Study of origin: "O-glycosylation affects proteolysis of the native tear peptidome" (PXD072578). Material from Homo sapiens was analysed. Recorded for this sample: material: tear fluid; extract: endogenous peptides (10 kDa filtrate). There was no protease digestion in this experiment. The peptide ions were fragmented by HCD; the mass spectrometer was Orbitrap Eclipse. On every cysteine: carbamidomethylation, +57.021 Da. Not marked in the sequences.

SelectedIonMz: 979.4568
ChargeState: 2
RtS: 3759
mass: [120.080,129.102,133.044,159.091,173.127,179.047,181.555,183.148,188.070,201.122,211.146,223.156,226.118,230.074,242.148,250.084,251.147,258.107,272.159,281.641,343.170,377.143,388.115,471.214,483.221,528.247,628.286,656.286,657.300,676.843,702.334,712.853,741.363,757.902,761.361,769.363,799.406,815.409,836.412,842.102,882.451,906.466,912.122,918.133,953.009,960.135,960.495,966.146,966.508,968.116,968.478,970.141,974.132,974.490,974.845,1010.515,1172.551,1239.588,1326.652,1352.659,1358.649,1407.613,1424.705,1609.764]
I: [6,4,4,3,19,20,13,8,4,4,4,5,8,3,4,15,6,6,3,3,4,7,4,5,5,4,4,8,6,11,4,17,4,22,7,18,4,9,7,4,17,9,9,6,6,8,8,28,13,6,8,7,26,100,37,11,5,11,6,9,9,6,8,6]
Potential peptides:
1. HLSCSALLQDNIADAVAC, probability 0.99
Modified residues: only the fixed ones; Chemical formula: C80H132N24O29S2; Mass error: -2.2 ppm; Matched intensity: 25%; Cleavages seen: 10 of 17; Source protein: Lysozyme C (LYZ, P61626); Residues: 96-113
Fragment ions: 133.044 = Imm-C(cam), 179.047 = y1, 223.156 = a2, 242.148 = internal AVA, 250.084 = y2, 251.147 = b2, 258.107 = internal ADA, 272.159 = internal SAL, 628.286 = a6, 656.286 = b6, 676.843 = b12++, 761.361 = b14-NH3++, 769.363 = b7, 882.451 = b8, 1010.515 = b9, 1239.588 = b11, 1352.659 = b12, 1609.764 = b15